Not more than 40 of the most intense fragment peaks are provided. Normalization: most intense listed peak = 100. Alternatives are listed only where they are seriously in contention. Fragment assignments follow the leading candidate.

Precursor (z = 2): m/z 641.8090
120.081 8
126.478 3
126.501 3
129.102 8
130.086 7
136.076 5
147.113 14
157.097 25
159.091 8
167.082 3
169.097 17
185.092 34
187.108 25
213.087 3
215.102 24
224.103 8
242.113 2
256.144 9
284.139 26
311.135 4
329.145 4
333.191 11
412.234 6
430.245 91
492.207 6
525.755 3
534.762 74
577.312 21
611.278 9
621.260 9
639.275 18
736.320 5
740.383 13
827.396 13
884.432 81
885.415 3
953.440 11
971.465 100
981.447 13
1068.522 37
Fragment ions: y8 at 971.47, y3 at 430.25, y7 at 884.43, y9++ at 534.76, y9 at 1068.52, internal-PS at 185.09, internal-PW at 284.14, internal-PS-CO at 157.10, a2 at 187.11, b2 at 215.10, y4 at 577.31, internal-PSGSYF at 639.28, y1 at 147.11, y5 at 740.38, y6 at 827.40, y8-H2O at 953.44, y2 at 333.19, internal-PW-CO at 256.14, y1-H2O at 129.10, Imm-W at 159.09, internal-PSG-H2O at 224.10, Imm-F at 120.08, y1-NH3 at 130.09, y3-H2O at 412.23, internal-PSGSY at 492.21, Imm-Y at 136.08, internal-PSGS at 329.15, y9-H2O++ at 525.76, internal-PS-H2O at 167.08, internal-DP at 213.09, internal-PSG at 242.11
Potential peptides:
* VDPSGSYFPWK 0.99
Mods: none
Calculated monoisotopic mass: 1281.6030 Da
Mass error: +0.4 ppm
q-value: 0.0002
Organism: Sordaria macrospora
Neutral mass: 1281.603 Da
Order not shown by the fragments: V1-D2

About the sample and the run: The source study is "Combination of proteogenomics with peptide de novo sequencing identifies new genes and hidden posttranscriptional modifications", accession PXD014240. Derived from Sordaria macrospora. Recorded for this sample: strain: R19027 (wild type); genotype: wild type; genome: PRJNA391581; material: mycelium; time: 7 days; medium: BMM liquid medium; method: trypsin digestion, pH 8. The protease here was trypsin.